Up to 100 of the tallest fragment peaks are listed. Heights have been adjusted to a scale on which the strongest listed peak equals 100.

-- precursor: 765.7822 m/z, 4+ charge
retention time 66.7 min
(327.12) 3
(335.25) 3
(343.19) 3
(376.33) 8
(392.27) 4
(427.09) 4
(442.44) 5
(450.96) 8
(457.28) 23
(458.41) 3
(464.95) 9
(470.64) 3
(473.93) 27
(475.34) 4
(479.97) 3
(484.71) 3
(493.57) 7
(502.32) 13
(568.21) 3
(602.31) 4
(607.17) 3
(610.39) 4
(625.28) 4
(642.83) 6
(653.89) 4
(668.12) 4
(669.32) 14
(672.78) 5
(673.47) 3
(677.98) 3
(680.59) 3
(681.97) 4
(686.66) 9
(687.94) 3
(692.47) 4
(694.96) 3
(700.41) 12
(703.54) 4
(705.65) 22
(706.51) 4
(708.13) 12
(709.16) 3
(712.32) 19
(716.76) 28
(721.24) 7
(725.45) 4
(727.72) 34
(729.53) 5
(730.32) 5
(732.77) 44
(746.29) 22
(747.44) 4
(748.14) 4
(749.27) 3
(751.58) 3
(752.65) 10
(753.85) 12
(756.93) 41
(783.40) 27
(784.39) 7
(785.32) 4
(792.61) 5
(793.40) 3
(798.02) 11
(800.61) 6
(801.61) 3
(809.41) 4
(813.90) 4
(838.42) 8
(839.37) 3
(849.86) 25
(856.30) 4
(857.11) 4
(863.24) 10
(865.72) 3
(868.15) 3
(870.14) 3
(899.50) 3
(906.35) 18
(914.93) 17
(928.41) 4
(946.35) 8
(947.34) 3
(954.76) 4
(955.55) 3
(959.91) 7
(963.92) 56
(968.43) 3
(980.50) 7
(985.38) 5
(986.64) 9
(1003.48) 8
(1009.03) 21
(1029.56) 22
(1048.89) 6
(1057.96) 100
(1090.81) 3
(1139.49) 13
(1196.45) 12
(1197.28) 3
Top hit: (+229.16)-INPDNYGMDLNS(+79.97)DDS(+79.97)T(+79.97)DDEAHPR (0.65)
Explained peaks:
ion	m/z
y13^2	849.86
y14^2	906.35
y15^2	963.92
y16^2	1029.56
y16^3	686.66
y17^2	1057.96
y17^3	705.65
y18^2	1139.49
y19^2	1196.45
y19^3	798.02
b1	343.19
b2	457.28
b4	669.32
b5	783.40
b6	946.35
b7	1003.48
y11-H2O^2	700.41
y15-H3PO4^2	914.93
y17-H3PO4^2	1009.03
b2+i	458.41
b5+i	784.39
b6+i	947.34

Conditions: The sample derives from Homo sapiens. The proteins underwent trypsin digestion. MS instrument: Orbitrap Fusion Lumos | fragmentation: CID. Expect fragment mass errors of up to 0.5 m/z.